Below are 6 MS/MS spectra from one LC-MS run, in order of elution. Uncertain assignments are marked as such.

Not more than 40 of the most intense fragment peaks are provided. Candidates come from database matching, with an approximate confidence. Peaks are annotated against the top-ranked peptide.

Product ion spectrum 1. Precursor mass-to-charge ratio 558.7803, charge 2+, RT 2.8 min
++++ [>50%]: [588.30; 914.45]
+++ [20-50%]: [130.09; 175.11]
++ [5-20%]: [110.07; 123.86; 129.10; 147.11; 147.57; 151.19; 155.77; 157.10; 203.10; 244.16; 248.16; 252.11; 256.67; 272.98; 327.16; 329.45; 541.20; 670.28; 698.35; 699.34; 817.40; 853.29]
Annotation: 147.11 is y1, 588.30 is y5, 817.40 is y7, 914.45 is y8, 203.10 is b2, 129.10 is y1-H2O, 130.09 is y1-NH3, 698.35 is y6-H2O, 175.11 is a2, 327.16 is internal PTQ
Match: TTPTQPSEQK
How sure: 0.85

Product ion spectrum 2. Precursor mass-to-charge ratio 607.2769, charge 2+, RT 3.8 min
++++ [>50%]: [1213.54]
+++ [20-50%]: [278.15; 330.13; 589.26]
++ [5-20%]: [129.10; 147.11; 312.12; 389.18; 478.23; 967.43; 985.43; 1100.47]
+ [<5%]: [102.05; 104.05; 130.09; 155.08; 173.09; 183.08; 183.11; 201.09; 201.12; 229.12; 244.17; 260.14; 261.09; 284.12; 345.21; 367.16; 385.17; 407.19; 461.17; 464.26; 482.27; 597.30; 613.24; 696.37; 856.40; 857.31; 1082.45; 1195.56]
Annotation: none
Match: none found

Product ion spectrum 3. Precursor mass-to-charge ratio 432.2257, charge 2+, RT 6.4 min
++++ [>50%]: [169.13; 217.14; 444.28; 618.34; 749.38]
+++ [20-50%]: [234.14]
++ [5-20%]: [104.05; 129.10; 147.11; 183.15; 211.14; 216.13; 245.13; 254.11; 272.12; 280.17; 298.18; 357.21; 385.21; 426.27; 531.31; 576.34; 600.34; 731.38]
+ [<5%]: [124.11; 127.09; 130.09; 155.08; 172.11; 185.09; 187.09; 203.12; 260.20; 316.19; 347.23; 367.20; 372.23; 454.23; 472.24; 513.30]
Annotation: none
Match: no confident match

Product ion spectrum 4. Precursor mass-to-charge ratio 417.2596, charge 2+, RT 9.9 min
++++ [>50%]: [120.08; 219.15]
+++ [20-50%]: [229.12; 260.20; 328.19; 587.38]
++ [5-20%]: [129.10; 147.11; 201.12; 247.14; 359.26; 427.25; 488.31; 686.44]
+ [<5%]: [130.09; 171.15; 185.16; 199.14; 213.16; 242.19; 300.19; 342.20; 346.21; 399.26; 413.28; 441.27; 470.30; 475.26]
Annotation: none
Match: none found

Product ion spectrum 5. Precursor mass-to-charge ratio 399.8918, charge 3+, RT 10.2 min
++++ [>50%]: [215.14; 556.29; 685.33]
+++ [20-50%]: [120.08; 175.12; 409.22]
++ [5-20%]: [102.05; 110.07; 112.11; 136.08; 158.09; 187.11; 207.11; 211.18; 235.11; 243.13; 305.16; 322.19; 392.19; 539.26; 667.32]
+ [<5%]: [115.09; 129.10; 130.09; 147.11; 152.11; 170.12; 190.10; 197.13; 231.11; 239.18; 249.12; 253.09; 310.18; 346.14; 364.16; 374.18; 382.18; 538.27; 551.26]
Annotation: none
Match: unknown

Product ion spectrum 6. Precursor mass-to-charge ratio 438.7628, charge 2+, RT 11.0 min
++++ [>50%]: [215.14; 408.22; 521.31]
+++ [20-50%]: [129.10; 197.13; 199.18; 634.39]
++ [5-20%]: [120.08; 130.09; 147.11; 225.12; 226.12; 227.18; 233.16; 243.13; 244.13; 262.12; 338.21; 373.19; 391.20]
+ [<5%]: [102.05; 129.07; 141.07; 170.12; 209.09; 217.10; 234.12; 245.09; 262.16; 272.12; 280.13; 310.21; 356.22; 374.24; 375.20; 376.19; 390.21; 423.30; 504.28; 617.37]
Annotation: 147.11 is y1, 408.22 is y3, 521.31 is y4, 634.39 is y5, 374.24 is y6++, 243.13 is b2, 356.22 is b3, 129.10 is y1-H2O, 130.09 is y1-NH3, 244.13 is y2-NH3, 390.21 is y3-H2O, 391.20 is y3-NH3, 504.28 is y4-NH3, 617.37 is y5-NH3, 225.12 is b2-H2O, 338.21 is b3-H2O, 102.05 is a1, 215.14 is a2, 199.18 is internal LL-CO, 227.18 is internal LL, 234.12 is internal FN-CO, 262.12 is internal FN, 375.20 is internal IFN, 120.08 is immonium F
Match: ELLIFNK
How sure: 0.85

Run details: The data also served to build spectral libraries for DIA and PRM assays of SARS-CoV-2 proteins. The peptides come from proteins digested with trypsin. Instrument | Orbitrap Fusion Lumos.